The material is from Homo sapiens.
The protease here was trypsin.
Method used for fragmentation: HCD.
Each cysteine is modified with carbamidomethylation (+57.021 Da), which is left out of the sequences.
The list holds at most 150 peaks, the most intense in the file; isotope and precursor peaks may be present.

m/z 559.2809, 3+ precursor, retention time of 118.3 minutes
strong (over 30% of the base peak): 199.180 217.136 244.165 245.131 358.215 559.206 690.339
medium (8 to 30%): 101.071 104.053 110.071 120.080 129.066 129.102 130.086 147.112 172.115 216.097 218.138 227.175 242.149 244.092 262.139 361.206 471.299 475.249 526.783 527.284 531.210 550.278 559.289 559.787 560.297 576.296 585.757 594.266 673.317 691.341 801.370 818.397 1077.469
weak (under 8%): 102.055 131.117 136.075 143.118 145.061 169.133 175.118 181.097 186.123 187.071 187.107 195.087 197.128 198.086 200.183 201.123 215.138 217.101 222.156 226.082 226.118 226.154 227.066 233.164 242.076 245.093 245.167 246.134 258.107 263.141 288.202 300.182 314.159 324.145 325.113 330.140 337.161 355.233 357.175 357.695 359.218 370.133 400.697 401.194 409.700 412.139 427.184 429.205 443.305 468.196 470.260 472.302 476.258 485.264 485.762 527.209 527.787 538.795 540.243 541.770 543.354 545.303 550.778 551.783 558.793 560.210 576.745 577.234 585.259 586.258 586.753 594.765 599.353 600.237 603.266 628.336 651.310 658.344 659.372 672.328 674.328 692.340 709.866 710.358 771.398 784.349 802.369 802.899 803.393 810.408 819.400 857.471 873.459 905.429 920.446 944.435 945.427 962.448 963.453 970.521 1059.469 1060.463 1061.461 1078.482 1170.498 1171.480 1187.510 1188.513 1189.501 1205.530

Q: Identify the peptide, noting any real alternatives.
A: MILIQDGSQNTNVDK - 99%

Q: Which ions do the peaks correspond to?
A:
- 217.136: a2
- 245.131: b2
- 690.339: y6
- 358.215: b3
- 199.180: internal IL-28
- 262.139: y2
- 101.071: immonium Q
- 147.112: y1
- 129.102: y1-18
- 227.175: internal IL
- 104.053: immonium M
- 576.296: y5
- 801.370: y7-17
- 475.249: y4
- 818.397: y7
- 216.097: internal SQ
- 691.341: y6 iso1
- 594.266: y11-18^2
- 471.299: b4
- 244.092: internal QD
- 218.138: a2 iso1
- 130.086: y1-17
- 361.206: y3
- 673.317: y6-17
- 1077.469: y10
- 242.149: internal IQ
- 905.429: y8
- 962.448: y9
- 1059.469: y10-18
- 692.340: y6 iso2
- 594.765: y11-18^2 iso1
- 400.697: y7-18^2
- 355.233: internal LIQ
- 1188.513: y11-17
- 246.134: b2 iso1
- 802.369: y7-17 iso1
- 359.218: b3 iso1
- 443.305: a4
- 945.427: y9-17
- 200.183: internal IL-28 iso1
- 470.260: internal LIQD
- 603.266: y11^2
- 217.101: internal SQ iso1
- 819.400: y7 iso1
- 198.086: internal SQ-18
- 357.175: internal IQD
- 963.453: y9 iso1
- 599.353: b5
- 672.328: y6-18
- 1205.530: y11
- 472.302: b4 iso1
- 145.061: internal GS
- 245.093: internal QD iso1
- 330.140: internal SQN
- 337.161: y6-17^2
- 429.205: internal NTNV
- 409.700: y7^2
- 263.141: y2 iso1
- 771.398: b7
- 1078.482: y10 iso1
- 944.435: y9-18